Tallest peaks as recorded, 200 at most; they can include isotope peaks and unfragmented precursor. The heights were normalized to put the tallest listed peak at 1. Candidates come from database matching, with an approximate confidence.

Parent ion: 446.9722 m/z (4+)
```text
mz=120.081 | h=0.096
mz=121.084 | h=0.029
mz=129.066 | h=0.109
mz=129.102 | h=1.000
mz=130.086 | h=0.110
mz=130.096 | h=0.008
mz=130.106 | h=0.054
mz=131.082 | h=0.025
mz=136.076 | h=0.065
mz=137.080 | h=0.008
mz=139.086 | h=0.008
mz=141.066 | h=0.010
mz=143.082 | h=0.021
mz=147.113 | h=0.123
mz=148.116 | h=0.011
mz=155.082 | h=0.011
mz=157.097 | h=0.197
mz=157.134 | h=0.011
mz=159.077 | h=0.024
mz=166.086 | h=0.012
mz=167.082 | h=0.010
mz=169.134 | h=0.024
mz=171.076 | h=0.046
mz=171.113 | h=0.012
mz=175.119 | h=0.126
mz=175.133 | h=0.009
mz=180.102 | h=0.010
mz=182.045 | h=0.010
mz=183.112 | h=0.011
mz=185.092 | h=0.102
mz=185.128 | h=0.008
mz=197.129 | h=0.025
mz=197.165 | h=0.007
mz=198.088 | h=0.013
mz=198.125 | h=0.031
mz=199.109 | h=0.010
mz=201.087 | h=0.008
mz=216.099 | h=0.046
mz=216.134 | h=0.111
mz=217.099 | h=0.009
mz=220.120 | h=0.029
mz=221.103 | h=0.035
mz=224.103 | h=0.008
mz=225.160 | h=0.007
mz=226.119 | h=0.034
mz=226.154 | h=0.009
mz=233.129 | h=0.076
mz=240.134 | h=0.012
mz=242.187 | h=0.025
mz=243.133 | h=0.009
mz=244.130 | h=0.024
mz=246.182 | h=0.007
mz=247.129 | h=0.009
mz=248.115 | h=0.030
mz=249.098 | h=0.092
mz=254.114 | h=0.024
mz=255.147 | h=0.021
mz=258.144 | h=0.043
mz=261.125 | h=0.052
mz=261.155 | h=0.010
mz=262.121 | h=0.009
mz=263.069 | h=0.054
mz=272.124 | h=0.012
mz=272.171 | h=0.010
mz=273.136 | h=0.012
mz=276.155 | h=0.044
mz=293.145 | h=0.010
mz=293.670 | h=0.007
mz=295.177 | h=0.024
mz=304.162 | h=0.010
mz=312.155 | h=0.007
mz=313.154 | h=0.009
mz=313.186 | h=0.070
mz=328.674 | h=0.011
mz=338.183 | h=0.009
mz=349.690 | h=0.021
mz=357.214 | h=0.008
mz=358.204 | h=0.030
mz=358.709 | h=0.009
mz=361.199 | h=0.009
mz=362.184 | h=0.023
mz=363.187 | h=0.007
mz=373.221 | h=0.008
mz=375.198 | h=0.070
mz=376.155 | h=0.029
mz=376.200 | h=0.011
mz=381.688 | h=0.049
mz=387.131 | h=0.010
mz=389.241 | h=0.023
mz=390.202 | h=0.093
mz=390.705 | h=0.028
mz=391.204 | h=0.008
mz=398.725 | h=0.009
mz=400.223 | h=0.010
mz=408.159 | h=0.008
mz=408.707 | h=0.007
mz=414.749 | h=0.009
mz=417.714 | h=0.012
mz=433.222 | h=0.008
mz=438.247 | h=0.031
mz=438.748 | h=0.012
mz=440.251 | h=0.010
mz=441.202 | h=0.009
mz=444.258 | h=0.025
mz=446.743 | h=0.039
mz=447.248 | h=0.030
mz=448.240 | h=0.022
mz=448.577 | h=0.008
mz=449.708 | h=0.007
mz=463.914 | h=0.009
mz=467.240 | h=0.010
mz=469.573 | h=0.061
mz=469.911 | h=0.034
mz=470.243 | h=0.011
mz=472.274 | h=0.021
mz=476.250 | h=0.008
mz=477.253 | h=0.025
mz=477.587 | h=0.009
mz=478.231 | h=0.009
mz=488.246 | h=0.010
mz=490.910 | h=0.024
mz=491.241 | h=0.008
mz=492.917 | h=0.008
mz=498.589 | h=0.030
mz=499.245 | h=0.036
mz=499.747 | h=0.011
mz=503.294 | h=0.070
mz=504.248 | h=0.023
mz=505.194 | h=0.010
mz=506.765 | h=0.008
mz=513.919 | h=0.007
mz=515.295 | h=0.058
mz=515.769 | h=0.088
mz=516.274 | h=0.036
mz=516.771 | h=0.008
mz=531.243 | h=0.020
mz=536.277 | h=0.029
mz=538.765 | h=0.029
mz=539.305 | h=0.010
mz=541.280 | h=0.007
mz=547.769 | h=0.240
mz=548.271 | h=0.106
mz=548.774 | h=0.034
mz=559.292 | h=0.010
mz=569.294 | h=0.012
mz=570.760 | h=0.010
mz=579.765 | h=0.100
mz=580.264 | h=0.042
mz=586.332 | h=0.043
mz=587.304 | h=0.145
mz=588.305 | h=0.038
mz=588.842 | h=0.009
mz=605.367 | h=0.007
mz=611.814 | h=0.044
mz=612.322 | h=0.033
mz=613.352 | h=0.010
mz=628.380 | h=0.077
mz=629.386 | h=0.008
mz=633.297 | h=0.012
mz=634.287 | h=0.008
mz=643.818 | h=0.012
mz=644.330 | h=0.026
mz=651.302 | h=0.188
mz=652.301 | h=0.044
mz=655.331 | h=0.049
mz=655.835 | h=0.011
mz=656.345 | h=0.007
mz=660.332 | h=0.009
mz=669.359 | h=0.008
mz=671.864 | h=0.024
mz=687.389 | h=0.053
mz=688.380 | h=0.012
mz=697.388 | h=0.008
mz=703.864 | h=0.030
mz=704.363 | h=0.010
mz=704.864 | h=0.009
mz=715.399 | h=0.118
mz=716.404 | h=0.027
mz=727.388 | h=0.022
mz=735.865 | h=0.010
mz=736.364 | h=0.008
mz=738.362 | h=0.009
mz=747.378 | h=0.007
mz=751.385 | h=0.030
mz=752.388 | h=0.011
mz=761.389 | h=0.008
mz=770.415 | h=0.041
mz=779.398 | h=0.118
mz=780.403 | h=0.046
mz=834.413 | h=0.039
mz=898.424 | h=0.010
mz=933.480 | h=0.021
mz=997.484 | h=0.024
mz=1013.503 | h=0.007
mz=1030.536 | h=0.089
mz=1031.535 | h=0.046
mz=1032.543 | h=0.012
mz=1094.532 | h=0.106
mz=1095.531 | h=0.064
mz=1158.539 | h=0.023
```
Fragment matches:
a2 129.102
a2 isotope 130.106
imm. Y 136.076
imm. Y isotope 137.080
b2-H2O 139.086
b2 157.097
y1 175.119
int. GAS-H2O 198.088
int. GAS 216.099
int. SPS-H2O 254.114
int. SPS 272.124
int. PSK-H2O 295.177
y2 304.162
int. GASP 313.154
int. PSK 313.186
y3 375.198
y3 isotope 376.200
int. SPSK 400.223
int. PYM[+15.9949] 408.159
y7-CH4SO 2+ 417.714
y7-NH3 2+ 441.202
y7 2+ 449.708
int. SKPY 476.250
y12 3+ 490.910
y12 3+ isotope 491.241
b6 499.245
y4 503.294
y8 2+ 531.243
y9-CH4SO 2+ 547.769
y9-CH4SO 2+ isotope 548.271
y9-CH4SO 2+ 2nd isotope 548.774
y9-H2O 2+ 570.760
y9 2+ 579.765
y9 2+ isotope 580.264
y5-CH4SO 586.332
y10-CH4SO 2+ 611.814
y5-NH3 633.297
y10 2+ 643.818
y12-CH4SO 2+ 703.864
y12-CH4SO 2+ isotope 704.363
y12-CH4SO 2+ 2nd isotope 704.864
y12 2+ 735.865
y12 2+ isotope 736.364
y6 751.385
y6 isotope 752.388
y15-H2O 2+ 834.413
y7 898.424
y8-CH4SO 997.484
y9-CH4SO 1094.532
y9-CH4SO isotope 1095.531
y9 1158.539
Putative peptide: VGASPSKPYM[+15.9949]TM[+15.9949]KAER, probability 98%
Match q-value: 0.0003
Residues whose order the peaks leave open: V1-G2, A3-S4, P5-S6, T11-M12

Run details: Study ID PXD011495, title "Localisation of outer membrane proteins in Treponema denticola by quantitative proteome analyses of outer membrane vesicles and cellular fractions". The sample is from Treponema denticola ATCC 35405. Conditions of this sample: strain: ATCC 35405. Proteins were proteolysed with trypsin. The experiment used Q Exactive as its mass spectrometer.